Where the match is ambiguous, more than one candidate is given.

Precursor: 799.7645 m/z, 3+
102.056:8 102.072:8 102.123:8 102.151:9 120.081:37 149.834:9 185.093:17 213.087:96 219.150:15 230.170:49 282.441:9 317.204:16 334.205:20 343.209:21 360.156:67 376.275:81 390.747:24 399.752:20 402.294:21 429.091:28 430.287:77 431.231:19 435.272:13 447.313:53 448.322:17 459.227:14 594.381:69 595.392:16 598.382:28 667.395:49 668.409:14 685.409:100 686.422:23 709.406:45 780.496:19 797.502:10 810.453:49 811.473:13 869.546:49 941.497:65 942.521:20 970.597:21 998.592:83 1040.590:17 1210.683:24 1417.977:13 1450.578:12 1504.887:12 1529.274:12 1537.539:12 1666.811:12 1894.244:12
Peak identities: {"y1": 376.275, "y2": 447.313, "y3": 594.381, "y4": 709.406, "y5": 810.453, "y6": 941.497, "b1": 317.204, "b2": 430.287, "b4": 598.382, "b5": 685.409, "b5-H2O": 667.395, "a2": 402.294, "internal PD-CO": 185.093, "internal PD": 213.087, "internal PDF": 360.156, "internal PDFV": 459.227, "imm(E)": 102.056, "imm(F)": 120.081, "tag ion": 230.170}
What it could be:
1. (+229.16)-SLPASLAEPDFVMTDFAK(+229.16), high
Modifications: a TMT 6/10/11-plex tag on the N-terminus and a TMT 6/10/11-plex tag on K18 | Chemical formula: C104[13C]8H175N21[15N]2O32S | Calculated mass: 2396.2703 Da | Mass error: +0.6 ppm | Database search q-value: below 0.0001 | Protein's organism: Rattus norvegicus | Neutral mass: 2396.272 Da

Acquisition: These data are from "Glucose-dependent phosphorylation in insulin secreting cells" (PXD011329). Material from Rattus norvegicus was analysed. Conditions of this sample: strain: INS-1E; material: cell lysate; medium: Krebs-Ringer bicarbonate HEPES buffer; multiplexed conditions: high glucose 16.7 mM and low glucose 2.5 mM at 5, 30 and 60 min. Cleavage enzyme: trypsin. Acquired on LTQ Orbitrap Elite.